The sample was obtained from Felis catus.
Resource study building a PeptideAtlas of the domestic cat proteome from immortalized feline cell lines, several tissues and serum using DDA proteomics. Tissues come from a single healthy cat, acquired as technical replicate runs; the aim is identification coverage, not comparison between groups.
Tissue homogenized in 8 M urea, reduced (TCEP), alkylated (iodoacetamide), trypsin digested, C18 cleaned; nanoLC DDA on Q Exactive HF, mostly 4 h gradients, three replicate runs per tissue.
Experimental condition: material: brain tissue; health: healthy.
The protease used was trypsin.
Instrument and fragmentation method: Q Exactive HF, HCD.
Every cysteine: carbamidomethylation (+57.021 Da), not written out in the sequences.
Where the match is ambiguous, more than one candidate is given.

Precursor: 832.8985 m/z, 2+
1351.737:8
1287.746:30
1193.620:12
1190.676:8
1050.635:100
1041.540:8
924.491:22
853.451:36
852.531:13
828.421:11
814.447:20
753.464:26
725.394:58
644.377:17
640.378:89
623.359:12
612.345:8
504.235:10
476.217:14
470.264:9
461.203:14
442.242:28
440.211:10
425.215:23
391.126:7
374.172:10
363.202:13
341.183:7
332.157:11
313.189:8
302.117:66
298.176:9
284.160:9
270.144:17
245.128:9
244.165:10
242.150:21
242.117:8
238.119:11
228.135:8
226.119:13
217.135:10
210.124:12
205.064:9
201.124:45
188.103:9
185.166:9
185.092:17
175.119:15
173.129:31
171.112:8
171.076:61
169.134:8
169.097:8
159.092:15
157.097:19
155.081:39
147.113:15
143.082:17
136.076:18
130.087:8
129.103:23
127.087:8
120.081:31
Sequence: SPFEVNVGM[Oxidation]ALGDANK (very likely)
Modifications: oxidation on M9
Precursor mass error: -3.1 ppm
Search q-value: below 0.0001
Protein: Calponin-homology (CH) domain-containing protein (FLNC, A0ABI7X0H7)
Organism: Felis catus
Neutral mass: 1663.782 Da
What each peak is:
* 120.081 = F immonium
* 129.103 = y1-H2O
* 157.097 = a2
* 185.092 = b2
* 147.113 = y1
* 461.203 = b4
* 332.157 = b3
* 828.421 = y9-CH4SO
* 130.087 = y1-NH3